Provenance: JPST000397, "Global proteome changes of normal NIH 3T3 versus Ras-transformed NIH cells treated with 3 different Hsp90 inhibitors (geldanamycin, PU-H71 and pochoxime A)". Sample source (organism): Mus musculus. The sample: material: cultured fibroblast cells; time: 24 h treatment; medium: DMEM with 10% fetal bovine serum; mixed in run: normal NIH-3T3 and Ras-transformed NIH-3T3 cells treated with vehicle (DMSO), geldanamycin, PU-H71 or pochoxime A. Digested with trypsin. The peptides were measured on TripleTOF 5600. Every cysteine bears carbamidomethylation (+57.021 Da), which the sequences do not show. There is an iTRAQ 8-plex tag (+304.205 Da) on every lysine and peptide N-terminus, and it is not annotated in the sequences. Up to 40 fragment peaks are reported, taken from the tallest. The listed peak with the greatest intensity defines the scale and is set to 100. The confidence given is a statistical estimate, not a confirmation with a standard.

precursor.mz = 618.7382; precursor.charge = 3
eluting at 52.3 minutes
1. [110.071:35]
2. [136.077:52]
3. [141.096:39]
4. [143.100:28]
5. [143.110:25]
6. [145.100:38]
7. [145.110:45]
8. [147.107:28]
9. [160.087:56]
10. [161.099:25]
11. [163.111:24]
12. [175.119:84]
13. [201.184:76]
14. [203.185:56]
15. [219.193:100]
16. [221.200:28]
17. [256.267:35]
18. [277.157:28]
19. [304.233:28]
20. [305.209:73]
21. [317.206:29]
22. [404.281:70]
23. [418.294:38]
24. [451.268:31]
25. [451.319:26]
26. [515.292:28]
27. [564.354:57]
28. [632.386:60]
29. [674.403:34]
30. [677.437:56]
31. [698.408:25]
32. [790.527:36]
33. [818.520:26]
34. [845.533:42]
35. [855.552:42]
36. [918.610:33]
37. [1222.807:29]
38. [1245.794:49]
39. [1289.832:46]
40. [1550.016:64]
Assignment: VLDKLLLYLR - 99%
Elemental formula: C74[13C]14H152N20[15N]2O20
Theoretical neutral mass: 1853.1964 Da
Backbone bonds with an ion: 7 of 9
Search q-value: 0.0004
Marked peaks:
175.12 y1 +R
451.27 y3 +YL
564.35 y4 +L
677.44 y5 +L
790.53 y6 +L
1222.81 y7 +K
404.28 b1 +V
632.39 b3 +LD
136.08 immonium Y